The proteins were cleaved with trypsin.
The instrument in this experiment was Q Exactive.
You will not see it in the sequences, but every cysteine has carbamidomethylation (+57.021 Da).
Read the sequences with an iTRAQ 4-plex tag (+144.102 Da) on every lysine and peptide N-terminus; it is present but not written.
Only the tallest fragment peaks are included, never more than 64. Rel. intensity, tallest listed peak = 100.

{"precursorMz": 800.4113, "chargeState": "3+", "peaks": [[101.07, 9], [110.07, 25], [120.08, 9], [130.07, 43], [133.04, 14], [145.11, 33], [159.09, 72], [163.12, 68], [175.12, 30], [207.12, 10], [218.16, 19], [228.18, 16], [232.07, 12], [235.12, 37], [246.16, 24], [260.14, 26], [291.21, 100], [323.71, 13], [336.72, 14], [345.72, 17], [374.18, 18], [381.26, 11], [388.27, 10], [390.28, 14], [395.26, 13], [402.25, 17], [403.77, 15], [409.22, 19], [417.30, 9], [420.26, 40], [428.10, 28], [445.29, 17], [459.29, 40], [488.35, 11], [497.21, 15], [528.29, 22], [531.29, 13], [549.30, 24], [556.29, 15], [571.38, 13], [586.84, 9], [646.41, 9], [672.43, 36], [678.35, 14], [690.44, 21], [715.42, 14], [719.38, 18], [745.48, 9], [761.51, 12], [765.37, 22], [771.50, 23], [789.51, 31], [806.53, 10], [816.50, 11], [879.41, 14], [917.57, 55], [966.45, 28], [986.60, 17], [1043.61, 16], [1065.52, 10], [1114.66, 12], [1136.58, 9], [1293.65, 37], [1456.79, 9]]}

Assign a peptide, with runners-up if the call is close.
1) KATTVQWCAVSNSEEEK (0.99)

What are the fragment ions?
101.07 immonium Q
133.04 immonium C(cam)
145.11 cleaved tag
159.09 immonium W
232.07 internal CA
291.21 y1
336.72 b4-H2O++
345.72 b4++
395.26 b5++
402.25 y2-H2O
417.30 b1
420.26 y2
459.29 b6++
488.35 b2
531.29 y3-H2O
549.30 y3
571.38 b3-H2O
672.43 b4-H2O
678.35 y4
690.44 b4
761.51 a5
765.37 y5
771.50 b5-H2O
789.51 b5
879.41 y6
917.57 b6
966.45 y7
1065.52 y8

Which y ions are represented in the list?
y1, y2, y3, y4, y5, y6, y7 and y8.

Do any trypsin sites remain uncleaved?
Missed cleavage count: 1; located after K1.

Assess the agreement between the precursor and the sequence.
Expected m/z 800.4127; deviation -1.8 ppm.